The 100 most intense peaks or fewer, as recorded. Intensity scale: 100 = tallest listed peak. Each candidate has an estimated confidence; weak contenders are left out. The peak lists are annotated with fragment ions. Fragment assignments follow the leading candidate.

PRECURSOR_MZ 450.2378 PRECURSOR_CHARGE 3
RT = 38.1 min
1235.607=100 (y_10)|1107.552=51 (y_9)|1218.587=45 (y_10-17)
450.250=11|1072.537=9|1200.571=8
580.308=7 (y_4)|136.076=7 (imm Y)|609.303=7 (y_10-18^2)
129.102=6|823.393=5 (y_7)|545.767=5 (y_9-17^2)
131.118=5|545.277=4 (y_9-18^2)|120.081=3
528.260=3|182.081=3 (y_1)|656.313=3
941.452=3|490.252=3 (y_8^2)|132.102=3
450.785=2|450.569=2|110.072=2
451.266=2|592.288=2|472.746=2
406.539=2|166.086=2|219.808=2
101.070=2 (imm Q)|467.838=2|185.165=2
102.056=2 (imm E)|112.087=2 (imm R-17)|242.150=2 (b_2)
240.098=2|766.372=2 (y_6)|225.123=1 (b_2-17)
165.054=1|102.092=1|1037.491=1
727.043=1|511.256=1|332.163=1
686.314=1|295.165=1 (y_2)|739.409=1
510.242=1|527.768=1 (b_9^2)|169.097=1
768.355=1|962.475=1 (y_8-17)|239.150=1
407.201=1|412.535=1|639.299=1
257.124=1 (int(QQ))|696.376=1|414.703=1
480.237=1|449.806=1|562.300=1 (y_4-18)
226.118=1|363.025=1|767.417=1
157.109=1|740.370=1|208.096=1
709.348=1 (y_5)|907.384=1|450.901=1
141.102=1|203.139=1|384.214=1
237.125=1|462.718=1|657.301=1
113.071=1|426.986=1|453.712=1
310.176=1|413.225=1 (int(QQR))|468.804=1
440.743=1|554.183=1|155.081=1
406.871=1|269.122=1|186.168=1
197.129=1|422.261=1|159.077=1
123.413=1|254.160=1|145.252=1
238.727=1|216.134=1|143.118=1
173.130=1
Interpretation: IQQRGGEERLY
Confidence: 0.99
Formula: C57H93N19O19; Monoisotopic mass: 1347.6895 Da; Mass error: +1.5 ppm; Explained intensity: 69%; From protein: Hypoxia-inducible factor 1-alpha inhibitor (HIF1AN, Q9NWT6); Order not shown by the fragments: E8-R9

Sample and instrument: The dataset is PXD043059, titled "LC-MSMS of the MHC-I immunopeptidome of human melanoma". Taxon: Homo sapiens. Experimental condition: extract: MHC class I immunoprecipitated peptides. Data were acquired on peptides that had not been treated with a protease. The instrument used was orbitrap.